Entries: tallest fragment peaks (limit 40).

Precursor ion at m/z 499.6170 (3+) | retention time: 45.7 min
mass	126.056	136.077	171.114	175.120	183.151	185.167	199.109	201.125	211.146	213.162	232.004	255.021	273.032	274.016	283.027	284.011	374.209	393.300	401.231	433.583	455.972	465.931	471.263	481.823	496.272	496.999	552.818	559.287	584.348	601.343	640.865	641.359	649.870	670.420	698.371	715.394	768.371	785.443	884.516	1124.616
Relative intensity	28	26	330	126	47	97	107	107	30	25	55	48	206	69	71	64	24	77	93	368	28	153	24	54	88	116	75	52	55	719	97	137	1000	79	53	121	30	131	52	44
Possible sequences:
1. TPPPLYLPTEGRR (firm, 99%)
Modified residues: none | Calculated mass: 1495.8147 Da | Mass error: +9.6 ppm | Source protein: Myocyte-specific enhancer factor 2B (MEF2B, Q02080) | Order not fixed by the main ion series: Y6-L7, P8-R12
Annotated peaks:
* 136.077 = immonium Y
* 171.114 = a2
* 175.120 = y1
* 183.151 = int(PL-CO)
* 199.109 = b2
* 211.146 = int(PL)
* 374.209 = int(PLY)
* 401.231 = y10 3+
* 433.583 = y11 3+
* 465.931 = y12 3+
* 471.263 = int(PPLY)
* 496.272 = y8 2+
* 552.818 = y9 2+
* 584.348 = int(PPLYL)
* 601.343 = y10 2+
* 640.865 = y11-H2O 2+
* 641.359 = y11-NH3 2+
* 649.870 = y11 2+
* 698.371 = y6-NH3
* 715.394 = y6

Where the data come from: Material from Homo sapiens was analysed. Digestion enzyme: trypsin. The fragments were produced by HCD.